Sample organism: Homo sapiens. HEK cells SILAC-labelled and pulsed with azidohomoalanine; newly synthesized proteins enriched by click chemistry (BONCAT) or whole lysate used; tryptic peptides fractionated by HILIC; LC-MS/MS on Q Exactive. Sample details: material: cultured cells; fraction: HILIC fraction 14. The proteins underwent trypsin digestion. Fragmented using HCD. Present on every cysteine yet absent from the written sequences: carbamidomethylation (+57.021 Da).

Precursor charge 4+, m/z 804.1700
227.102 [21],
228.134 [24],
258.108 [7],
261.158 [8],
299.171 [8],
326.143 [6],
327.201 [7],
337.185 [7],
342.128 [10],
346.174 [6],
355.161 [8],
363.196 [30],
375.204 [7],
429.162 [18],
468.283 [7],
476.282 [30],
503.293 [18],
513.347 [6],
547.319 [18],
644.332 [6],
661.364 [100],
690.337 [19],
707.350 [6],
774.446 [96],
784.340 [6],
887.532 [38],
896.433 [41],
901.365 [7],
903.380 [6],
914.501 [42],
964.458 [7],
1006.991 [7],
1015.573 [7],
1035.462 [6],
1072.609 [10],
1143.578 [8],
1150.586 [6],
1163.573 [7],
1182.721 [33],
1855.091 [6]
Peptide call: SPEDPEKLPIAKPNNAYEFGQIINALSTR at M+1 - 85%
Formula: C143H226N38O46 | Theoretical neutral mass: 3211.6513 Da | Cleavages seen: 10 of 28 | Residues the ladder does not order: S1-D4, P5-L8, P9-F19, S27-R29
Annotation:
227.102 [21] [internal PE],
228.134 [24] [internal IN],
258.108 [7] [unassigned],
261.158 [8] [unassigned],
299.171 [8] [internal GQI],
326.143 [6] [internal PNN],
327.201 [7] [unassigned],
337.185 [7] [unassigned],
342.128 [10] [internal PED],
346.174 [6] [y3-NH3],
355.161 [8] [unassigned],
363.196 [30] [y3],
375.204 [7] [unassigned],
429.162 [18] [b4],
468.283 [7] [internal PEKL],
476.282 [30] [y4],
503.293 [18] [unassigned],
513.347 [6] [unassigned],
547.319 [18] [y5],
644.332 [6] [y6-NH3],
661.364 [100] [y6],
690.337 [19] [unassigned],
707.350 [6] [unassigned],
774.446 [96] [y7],
784.340 [6] [unassigned],
887.532 [38] [y8],
896.433 [41] [b8],
901.365 [7] [unassigned],
903.380 [6] [unassigned],
914.501 [42] [unassigned],
964.458 [7] [unassigned],
1006.991 [7] [unassigned],
1015.573 [7] [y9],
1035.462 [6] [unassigned],
1072.609 [10] [y10],
1143.578 [8] [unassigned],
1150.586 [6] [y21-NH3++],
1163.573 [7] [b21++],
1182.721 [33] [unassigned],
1855.091 [6] [unassigned]